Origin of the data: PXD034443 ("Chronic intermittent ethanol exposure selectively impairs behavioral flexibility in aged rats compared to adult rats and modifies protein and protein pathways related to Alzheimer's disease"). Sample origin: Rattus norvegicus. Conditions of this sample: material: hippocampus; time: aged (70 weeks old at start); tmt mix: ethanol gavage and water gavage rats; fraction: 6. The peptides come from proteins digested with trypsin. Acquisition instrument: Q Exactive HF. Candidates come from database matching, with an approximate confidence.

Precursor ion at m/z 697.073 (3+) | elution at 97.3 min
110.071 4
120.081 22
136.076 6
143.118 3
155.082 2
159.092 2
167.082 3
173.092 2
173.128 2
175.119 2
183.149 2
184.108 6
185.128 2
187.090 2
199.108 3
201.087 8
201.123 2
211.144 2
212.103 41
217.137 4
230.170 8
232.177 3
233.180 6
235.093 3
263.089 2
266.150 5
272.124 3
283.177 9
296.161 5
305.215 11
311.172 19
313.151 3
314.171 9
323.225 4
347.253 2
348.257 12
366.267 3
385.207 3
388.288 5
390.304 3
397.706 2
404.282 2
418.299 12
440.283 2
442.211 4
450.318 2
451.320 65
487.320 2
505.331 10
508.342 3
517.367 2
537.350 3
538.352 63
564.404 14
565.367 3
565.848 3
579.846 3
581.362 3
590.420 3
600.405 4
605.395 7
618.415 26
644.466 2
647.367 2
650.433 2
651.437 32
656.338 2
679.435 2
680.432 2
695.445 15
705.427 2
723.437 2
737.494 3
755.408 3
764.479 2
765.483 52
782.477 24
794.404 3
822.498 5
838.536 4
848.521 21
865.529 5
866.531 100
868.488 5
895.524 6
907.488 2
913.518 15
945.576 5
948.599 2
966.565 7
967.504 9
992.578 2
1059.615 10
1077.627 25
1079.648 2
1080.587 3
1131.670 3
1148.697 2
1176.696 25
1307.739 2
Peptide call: [TMTpro]-LSIFTPNVMMISK[TMTpro] (prob. 0.99)
Modified residues: a TMTpro tag on the N-terminus and a TMTpro tag on K13; Chemical formula: C83[13C]14H163N17[15N]4O24S2; Calculated monoisotopic mass: 2088.1972 Da; Intensity explained: 71%; Bonds covered: 11 of 12; Protein match: DmX-like protein 1 (Dmxl1, A0A8I5ZU67); Residues: 590-602; Organism: Rattus norvegicus; Observed mass: 2088.197 Da; Stretches of unproven order: P6-N7
Annotated peaks: y1 451.32, y2 538.35, y3 651.44, y4 782.48, y5 913.52, b1 418.30, b2 505.33, b3 618.42, b4 765.48, b5 866.53, b7 1077.63, b8 1176.70, b9 1307.74, b2-H2O 487.32, b3-H2O 600.41, b5-H2O 848.52, b6-H2O 945.58, b7-H2O 1059.62, a1 390.30, a3 590.42, a4 737.49, a5 838.54, a8 1148.70, internal-SI-CO 173.13, internal-PN-CO 184.11, internal-TP 199.11, internal-SI 201.12, internal-PN 212.10, internal-MM-CO 235.09, internal-MM 263.09, internal-PNV 311.17, internal-TPN 313.15, internal-PNVM 442.21, immonium F 120.08, intact tag 305.22